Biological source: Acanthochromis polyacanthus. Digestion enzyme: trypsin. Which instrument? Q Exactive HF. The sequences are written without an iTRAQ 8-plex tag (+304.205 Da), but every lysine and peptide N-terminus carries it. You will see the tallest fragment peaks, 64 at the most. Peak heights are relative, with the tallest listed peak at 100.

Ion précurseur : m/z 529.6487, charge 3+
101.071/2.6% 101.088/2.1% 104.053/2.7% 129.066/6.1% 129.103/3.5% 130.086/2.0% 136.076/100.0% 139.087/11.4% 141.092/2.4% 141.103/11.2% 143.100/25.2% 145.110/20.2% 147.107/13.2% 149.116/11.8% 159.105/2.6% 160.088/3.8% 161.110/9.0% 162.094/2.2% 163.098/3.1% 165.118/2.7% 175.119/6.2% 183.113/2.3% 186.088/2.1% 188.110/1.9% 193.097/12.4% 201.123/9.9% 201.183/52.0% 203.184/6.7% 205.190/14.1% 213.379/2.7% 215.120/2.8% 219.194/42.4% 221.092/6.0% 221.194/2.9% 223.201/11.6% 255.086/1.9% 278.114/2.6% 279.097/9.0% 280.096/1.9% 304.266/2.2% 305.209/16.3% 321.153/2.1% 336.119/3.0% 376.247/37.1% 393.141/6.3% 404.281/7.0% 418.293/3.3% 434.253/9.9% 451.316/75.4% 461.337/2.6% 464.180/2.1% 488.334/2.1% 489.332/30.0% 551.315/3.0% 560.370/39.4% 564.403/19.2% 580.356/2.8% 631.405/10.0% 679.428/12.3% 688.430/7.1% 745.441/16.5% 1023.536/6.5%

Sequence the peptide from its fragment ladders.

At charge 3+, a precursor m/z of 529.6487 gives a neutral mass of 1585.924 Da.

Start at 19.018 (water plus a proton) and follow the y series from the C-terminus:
y1 451.316: +432.298 = K(+304.21)
y2 564.403: +113.087 = L/I
y3 679.428: +115.025 = D
Between the last y ion and the whole peptide (MH+): 907.50 = a gap of unknown composition

Beginning at a proton (1.007), read the b ions from the N-terminus:
b1 376.247: +375.240 = A with the terminal +304.21
b2 489.332: +113.085 = L/I
b3 560.370: +71.038 = A
b4 631.405: +71.035 = A
b5 688.430: +57.025 = G
b6 745.441: +57.011 = G
b8 1023.536: +278.095 = a gap that may be D + Y, or F + M, or M + M(+15.99) (this step gives no order)
Delta mass, final b ion to full peptide (MH+ minus water): 545.38 = a gap that may be K(+304.21) + L/I (this step gives no order)

From b 745.441, y 679.428 and the neutral mass: 163.07 = Y

The peptide assignment is ALAAGGYDLK, for which the calculated mass is 1585.929 Da. These steps cannot tell L from I.

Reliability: very strong, 99%
Fragment annotation: int(AG-CO) at 101.07 | int(AG) at 129.07 | immonium Y at 136.08 | int(AGG) at 186.09 | int(GY-CO) at 193.10 | int(GY) at 221.09 | int(GGY) at 278.11 | int(YD) at 279.10 | whole tag at 305.21 | int(GYD) at 336.12 | b1 at 376.25 | int(GGYD) at 393.14 | y1 at 451.32 | a2 at 461.34 | b2 at 489.33 | b3 at 560.37 | y2 at 564.40 | b4 at 631.41 | y3 at 679.43 | b5 at 688.43 | b6 at 745.44 | b8 at 1023.54